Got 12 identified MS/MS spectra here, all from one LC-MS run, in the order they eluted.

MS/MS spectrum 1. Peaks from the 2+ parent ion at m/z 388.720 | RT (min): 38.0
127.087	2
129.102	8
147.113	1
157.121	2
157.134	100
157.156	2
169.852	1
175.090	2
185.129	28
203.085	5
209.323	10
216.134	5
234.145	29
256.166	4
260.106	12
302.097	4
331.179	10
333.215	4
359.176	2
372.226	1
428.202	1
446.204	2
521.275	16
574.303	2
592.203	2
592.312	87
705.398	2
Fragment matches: 147.11 y1 | 234.15 y2 | 333.22 y3 | 521.28 y5 | 592.31 y6 | 705.40 y7 | 185.13 b2 | 256.17 b3 | 129.10 y1-H2O | 216.13 y2-H2O | 372.23 y4-H2O | 574.30 y6-H2O | 157.13 a2 | 175.09 internal AM-CO | 203.09 internal AM | 260.11 internal AMG | 359.18 internal AMGV
Interpretation: AIAMGVSK
Probability: 0.99
Theoretical neutral mass: 775.4262 Da | Explained intensity: 90% | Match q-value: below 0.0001 | Protein match: Fructose-1,6-bisphosphate aldolase, class II (BSQ49_08535, A0A3Q8CKL4) | Position in protein: 220-227 | Taxon: Liquorilactobacillus hordei

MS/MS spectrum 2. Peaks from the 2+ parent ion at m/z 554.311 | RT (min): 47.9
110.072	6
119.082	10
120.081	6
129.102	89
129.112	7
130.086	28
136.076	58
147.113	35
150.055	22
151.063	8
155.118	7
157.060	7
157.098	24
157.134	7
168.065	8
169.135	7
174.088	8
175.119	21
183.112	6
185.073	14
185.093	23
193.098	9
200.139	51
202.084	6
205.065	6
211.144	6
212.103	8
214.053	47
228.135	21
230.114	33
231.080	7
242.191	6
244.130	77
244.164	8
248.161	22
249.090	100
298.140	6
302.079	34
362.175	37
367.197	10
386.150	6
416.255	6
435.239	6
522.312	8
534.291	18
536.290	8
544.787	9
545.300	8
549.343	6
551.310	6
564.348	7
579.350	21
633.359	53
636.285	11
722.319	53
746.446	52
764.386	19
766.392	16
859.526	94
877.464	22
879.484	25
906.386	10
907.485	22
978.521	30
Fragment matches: 147.11 y1 | 248.16 y2 | 534.29 y5 | 633.36 y6 | 746.45 y7 | 859.53 y8 | 249.09 b2 | 362.18 b3 | 129.10 y1-H2O | 130.09 y1-NH3 | 185.09 b2-CH4SO | 231.08 b2-H2O | 522.31 precursor-CH4SO^2+ | 545.30 precursor-H2O^2+
Interpretation: TM[Oxidation]LIVNTATK
Probability: 0.90
Theoretical neutral mass: 1106.6005 Da | Explained intensity: 41% | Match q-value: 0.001 | Protein match: Glutathione peroxidase (BSQ49_01250, A0A3S6QLZ5) | Position in protein: 26-35 | Taxon: Liquorilactobacillus hordei

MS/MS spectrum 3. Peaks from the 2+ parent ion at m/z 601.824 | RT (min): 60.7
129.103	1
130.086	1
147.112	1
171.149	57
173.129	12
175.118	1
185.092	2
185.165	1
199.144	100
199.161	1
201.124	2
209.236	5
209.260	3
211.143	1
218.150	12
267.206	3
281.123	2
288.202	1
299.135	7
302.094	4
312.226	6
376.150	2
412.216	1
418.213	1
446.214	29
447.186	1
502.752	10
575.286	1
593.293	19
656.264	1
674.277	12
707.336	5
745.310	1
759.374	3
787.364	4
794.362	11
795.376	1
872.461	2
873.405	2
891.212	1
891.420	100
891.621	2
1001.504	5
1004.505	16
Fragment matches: 147.11 y1 | 218.15 y2 | 593.29 y5 | 707.34 y6 | 794.36 y7 | 891.42 y8 | 446.21 y8^2+ | 1004.51 y9 | 502.75 y9^2+ | 199.14 b2 | 312.23 b3 | 129.10 y1-H2O | 130.09 y1-NH3 | 201.12 y2-NH3 | 575.29 y5-H2O | 873.41 y8-H2O | 171.15 a2 | 185.09 internal PS | 211.14 internal IP | 281.12 internal PSN-H2O | 299.14 internal PSN | 376.15 internal PYD | 412.22 internal IPSN | 447.19 internal PYDA | 674.28 internal PSNPYD
Interpretation: VVIPSNPYDAK
Probability: 0.99
Theoretical neutral mass: 1201.6343 Da | Explained intensity: 88% | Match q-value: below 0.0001

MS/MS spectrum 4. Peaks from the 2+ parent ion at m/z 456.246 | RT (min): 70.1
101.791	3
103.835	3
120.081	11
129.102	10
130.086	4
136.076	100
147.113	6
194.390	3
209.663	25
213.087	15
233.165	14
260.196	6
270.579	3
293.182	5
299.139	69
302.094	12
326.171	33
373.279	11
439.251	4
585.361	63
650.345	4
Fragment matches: 147.11 y1 | 260.20 y2 | 373.28 y3 | 585.36 y5 | 293.18 y5^2+ | 129.10 y1-H2O | 130.09 y1-NH3 | 299.14 a2 | 213.09 internal PD | 326.17 internal PDI | 439.25 internal PDIL | 136.08 imm. Y
Interpretation: YYPDILK
Probability: 0.95
Theoretical neutral mass: 910.4800 Da | Explained intensity: 81% | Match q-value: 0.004 | Protein match: serine-type D-Ala-D-Ala carboxypeptidase (BSQ49_10235, A0A3Q8CZ66) | Position in protein: 216-222 | Taxon: Liquorilactobacillus hordei

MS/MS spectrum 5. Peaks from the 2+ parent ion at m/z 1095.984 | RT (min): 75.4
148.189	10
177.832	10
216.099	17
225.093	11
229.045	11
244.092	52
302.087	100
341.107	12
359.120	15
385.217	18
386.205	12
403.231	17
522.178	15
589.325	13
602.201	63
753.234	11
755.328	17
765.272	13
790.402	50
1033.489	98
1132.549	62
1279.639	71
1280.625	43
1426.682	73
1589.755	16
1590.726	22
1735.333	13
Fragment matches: 403.23 y3 | 589.33 y5 | 790.40 y7 | 1033.49 y9 | 1132.55 y10 | 1279.64 y11 | 1426.68 y12 | 1589.76 y13 | 244.09 b2 | 359.12 b3 | 602.20 b5 | 765.27 b6 | 385.22 y3-H2O | 386.21 y3-NH3 | 341.11 b3-H2O | 216.10 a2 | 522.18 internal DNEY
Interpretation: NEDNEYFFVNESNSVQQK
Probability: 0.99
Theoretical neutral mass: 2189.9502 Da | Explained intensity: 71% | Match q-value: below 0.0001 | Protein match: dextransucrase (BSQ49_11535, A0A3S6QRM1) | Position in protein: 1028-1045 | Taxon: Liquorilactobacillus hordei

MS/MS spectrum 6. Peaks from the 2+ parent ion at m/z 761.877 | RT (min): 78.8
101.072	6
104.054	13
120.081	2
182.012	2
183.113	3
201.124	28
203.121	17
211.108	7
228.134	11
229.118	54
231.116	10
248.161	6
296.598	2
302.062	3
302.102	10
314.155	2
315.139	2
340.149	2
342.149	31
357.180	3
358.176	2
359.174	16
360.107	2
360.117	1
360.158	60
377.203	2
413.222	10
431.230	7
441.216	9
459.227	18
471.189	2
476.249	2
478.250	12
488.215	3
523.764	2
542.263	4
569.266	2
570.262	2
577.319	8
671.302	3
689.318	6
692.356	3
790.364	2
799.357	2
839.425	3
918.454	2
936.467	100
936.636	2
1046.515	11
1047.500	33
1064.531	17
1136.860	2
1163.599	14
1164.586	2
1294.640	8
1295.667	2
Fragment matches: 248.16 y2 | 377.20 y3 | 478.25 y4 | 577.32 y5 | 936.47 y8 | 1064.53 y9 | 1163.60 y10 | 1294.64 y11 | 229.12 b2 | 360.16 b3 | 459.23 b4 | 918.45 y8-H2O | 1046.52 y9-H2O | 1047.50 y9-NH3 | 523.76 y9-H2O^2+ | 211.11 b2-H2O | 342.15 b3-H2O | 441.22 b4-H2O | 570.26 b5-NH3 | 201.12 a2 | 431.23 a4 | 203.12 internal VM-CO | 228.13 internal VQ | 231.12 internal VM | 359.17 internal MVQ | 488.22 internal QPFD | 689.32 internal PFDVTE | 101.07 imm. Q | 104.05 imm. M | 120.08 imm. F
Interpretation: EVMVQPFDVTETK
Probability: 0.99
Theoretical neutral mass: 1521.7385 Da | Explained intensity: 88% | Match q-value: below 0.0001 | Protein match: Small ribosomal subunit protein uS9 (rpsI, A0A3Q8CX02) | Position in protein: 46-58 | Taxon: Liquorilactobacillus hordei

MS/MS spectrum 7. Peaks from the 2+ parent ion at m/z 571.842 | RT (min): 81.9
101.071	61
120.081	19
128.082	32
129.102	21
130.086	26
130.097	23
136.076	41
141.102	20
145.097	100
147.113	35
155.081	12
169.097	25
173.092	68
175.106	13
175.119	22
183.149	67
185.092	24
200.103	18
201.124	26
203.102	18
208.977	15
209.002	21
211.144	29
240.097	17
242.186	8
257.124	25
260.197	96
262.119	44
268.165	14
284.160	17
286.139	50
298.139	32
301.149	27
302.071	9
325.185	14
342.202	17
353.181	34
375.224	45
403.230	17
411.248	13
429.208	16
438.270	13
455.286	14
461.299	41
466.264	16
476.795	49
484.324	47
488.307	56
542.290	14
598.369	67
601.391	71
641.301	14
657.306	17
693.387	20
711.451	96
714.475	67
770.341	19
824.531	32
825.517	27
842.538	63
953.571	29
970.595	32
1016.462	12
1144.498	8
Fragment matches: 147.11 y1 | 260.20 y2 | 375.22 y3 | 488.31 y4 | 601.39 y5 | 714.48 y6 | 842.54 y7 | 970.60 y8 | 173.09 b2 | 301.15 b3 | 429.21 b4 | 542.29 b5 | 129.10 y1-H2O | 130.09 y1-NH3 | 242.19 y2-H2O | 824.53 y7-H2O | 953.57 y8-NH3 | 476.80 y8-H2O^2+ | 155.08 b2-H2O | 145.10 a2 | 200.10 internal AQ | 257.12 internal QQ | 342.20 internal ILD | 455.29 internal IILD | 101.07 imm. Q
Interpretation: TAQQIILDLK
Probability: 0.99
Theoretical neutral mass: 1141.6707 Da | Explained intensity: 49% | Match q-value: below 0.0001 | Protein match: Holliday junction branch migration complex subunit RuvA (ruvA, A0A3Q8C946) | Position in protein: 117-126 | Taxon: Liquorilactobacillus hordei
Further peaks fit a co-eluting peptide: IGDIPAEMIEDDVHR/3 at m/z 570.61, with 175.12 y1 | 286.14 b3 | 411.25 y3 | 641.30 y5 | 770.34 y6

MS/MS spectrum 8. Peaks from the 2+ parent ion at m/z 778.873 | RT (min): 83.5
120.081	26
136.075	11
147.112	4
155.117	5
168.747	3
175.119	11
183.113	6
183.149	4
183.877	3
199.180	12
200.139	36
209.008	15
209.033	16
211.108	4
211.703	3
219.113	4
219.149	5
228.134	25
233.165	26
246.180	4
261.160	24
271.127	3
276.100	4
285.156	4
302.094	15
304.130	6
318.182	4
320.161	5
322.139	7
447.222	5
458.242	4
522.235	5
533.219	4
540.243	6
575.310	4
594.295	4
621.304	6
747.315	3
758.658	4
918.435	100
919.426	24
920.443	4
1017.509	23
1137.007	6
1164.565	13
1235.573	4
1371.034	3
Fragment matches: 175.12 y1 | 575.31 y5 | 918.44 y8 | 1017.51 y9 | 1164.57 y10 | 322.14 b3 | 540.24 b5 | 304.13 b3-H2O | 522.24 b5-H2O | 621.30 b6-H2O | 219.11 internal AF | 318.18 internal AFV | 320.16 internal TAF | 120.08 imm. F | 136.08 imm. Y
Interpretation: YGTAFVPMDETLGR
Probability: 0.90
Theoretical neutral mass: 1555.7341 Da | Explained intensity: 44% | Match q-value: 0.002

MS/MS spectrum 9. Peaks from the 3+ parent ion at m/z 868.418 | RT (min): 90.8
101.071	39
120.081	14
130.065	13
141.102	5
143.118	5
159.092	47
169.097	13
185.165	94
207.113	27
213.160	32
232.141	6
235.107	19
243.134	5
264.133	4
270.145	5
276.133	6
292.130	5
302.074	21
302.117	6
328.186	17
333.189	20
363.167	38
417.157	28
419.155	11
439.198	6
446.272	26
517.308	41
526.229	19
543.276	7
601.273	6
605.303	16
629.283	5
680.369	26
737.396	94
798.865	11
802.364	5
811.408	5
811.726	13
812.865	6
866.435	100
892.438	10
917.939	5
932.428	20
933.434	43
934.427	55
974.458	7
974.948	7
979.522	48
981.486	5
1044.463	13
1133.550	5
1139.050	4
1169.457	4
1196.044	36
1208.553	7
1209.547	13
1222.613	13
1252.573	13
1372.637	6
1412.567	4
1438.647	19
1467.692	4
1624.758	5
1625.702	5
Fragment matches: 232.14 y2 | 333.19 y3 | 446.27 y4 | 517.31 y5 | 680.37 y6 | 737.40 y7 | 866.44 y8 | 979.52 y9 | 1222.61 y11 | 974.46 y17^2+ | 1196.04 y21^2+ | 213.16 b2 | 328.19 b3 | 543.28 b5 | 1252.57 b11 | 1438.65 b13 | 812.87 b14^2+ | 185.17 a2 | 243.13 internal LE | 292.13 internal GYA | 101.07 imm. Q | 159.09 imm. W
Interpretation: VIDSQLSEHQDEGWLEGYALTGR
Probability: 0.99
Theoretical neutral mass: 2602.2300 Da | Explained intensity: 58% | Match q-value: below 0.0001 | Protein match: Probable phosphoketolase (BSQ49_05445, A0A3Q8CC37) | Position in protein: 457-479 | Taxon: Liquorilactobacillus hordei
Further peaks fit a co-eluting peptide: SFQYFQPSFAIHM[Oxidation]N/2 at m/z 866.89, with 235.11 b2 | 363.17 b3 | 417.16 y3 | 526.23 b4 | 601.27 y5 | 932.43 y8

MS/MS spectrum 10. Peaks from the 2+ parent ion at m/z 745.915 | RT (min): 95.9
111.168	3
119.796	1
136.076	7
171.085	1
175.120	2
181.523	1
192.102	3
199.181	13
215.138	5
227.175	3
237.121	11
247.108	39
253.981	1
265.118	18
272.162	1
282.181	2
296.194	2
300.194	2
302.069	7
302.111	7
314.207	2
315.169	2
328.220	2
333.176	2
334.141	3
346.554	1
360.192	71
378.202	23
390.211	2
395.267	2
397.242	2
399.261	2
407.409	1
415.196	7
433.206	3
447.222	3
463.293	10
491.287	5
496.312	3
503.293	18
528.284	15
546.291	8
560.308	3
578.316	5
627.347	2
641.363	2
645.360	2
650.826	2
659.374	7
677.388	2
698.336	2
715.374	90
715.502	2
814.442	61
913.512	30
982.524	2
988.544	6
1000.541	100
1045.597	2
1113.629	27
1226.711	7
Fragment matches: 175.12 y1 | 390.21 y3 | 503.29 y4 | 715.37 y6 | 814.44 y7 | 913.51 y8 | 1000.54 y9 | 1113.63 y10 | 1226.71 y11 | 265.12 b2 | 378.20 b3 | 491.29 b4 | 578.32 b5 | 677.39 b6 | 988.54 b9 | 982.52 y9-H2O | 247.11 b2-H2O | 360.19 b3-H2O | 560.31 b5-H2O | 659.37 b6-H2O | 237.12 a2 | 463.29 a4 | 199.18 internal LI-CO | 215.14 internal TL | 227.18 internal LI | 282.18 internal ISV-H2O | 300.19 internal ISV | 314.21 internal LIS | 399.26 internal ISVV | 136.08 imm. Y
Interpretation: YTLISVVPDINTR
Probability: 0.99
Theoretical neutral mass: 1489.8140 Da | Explained intensity: 86% | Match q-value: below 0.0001 | Protein match: 2-Cys peroxiredoxin (BSQ49_00585, A0A3Q8CER3) | Position in protein: 45-57 | Taxon: Liquorilactobacillus hordei

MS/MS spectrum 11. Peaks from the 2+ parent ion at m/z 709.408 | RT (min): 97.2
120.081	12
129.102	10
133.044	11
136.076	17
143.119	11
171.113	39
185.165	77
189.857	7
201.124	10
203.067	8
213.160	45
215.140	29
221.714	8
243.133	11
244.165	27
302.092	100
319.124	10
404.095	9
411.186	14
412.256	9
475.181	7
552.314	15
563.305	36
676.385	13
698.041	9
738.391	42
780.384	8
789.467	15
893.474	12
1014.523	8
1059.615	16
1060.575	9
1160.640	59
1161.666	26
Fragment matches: 780.38 y6 | 893.47 y7 | 171.11 b2 | 412.26 b5 | 129.10 y1-H2O | 143.12 a2 | 136.08 imm. Y
Interpretation: VAAGLILQNYLDK
Probability: 0.90
Theoretical neutral mass: 1416.7977 Da | Explained intensity: 14% | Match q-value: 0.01 | Protein match: Putative pre-16S rRNA nuclease (BSQ49_03705, A0A3S6QSV7) | Position in protein: 126-138 | Taxon: Liquorilactobacillus hordei

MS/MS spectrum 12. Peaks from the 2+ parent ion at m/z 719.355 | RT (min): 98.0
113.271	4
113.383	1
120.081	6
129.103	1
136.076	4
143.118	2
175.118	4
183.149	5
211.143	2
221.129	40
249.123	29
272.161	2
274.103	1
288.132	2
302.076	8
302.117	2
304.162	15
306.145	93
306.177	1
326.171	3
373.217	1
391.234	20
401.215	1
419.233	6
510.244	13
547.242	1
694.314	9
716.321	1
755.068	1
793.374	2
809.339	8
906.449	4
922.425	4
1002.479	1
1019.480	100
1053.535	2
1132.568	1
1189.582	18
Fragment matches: 175.12 y1 | 304.16 y2 | 547.24 y4 | 694.31 y5 | 809.34 y6 | 922.43 y7 | 1019.48 y8 | 510.24 y8^2+ | 1132.57 y9 | 1189.58 y10 | 249.12 b2 | 306.15 b3 | 419.23 b4 | 288.13 b3-H2O | 401.22 b4-H2O | 1002.48 b9-NH3 | 221.13 a2 | 391.23 a4 | 183.15 internal LP-CO | 211.14 internal LP | 326.17 internal PID | 716.32 internal PIDFQD | 120.08 imm. F
Interpretation: TFGLPIDFQDER
Probability: 0.99
Theoretical neutral mass: 1436.6936 Da | Explained intensity: 91% | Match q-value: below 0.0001 | Protein match: Putative pre-16S rRNA nuclease (BSQ49_03705, A0A3S6QSV7) | Position in protein: 87-98 | Taxon: Liquorilactobacillus hordei

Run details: Sample details: organism: Liquorilactobacillus hordei; strain: TMW 1.1822; material: whole culture cells; treatment: none (single culture); time: 10 hour; medium: water kefir medium. enzyme=trypsin. Instrument: Q Exactive HF; fragmentation: HCD.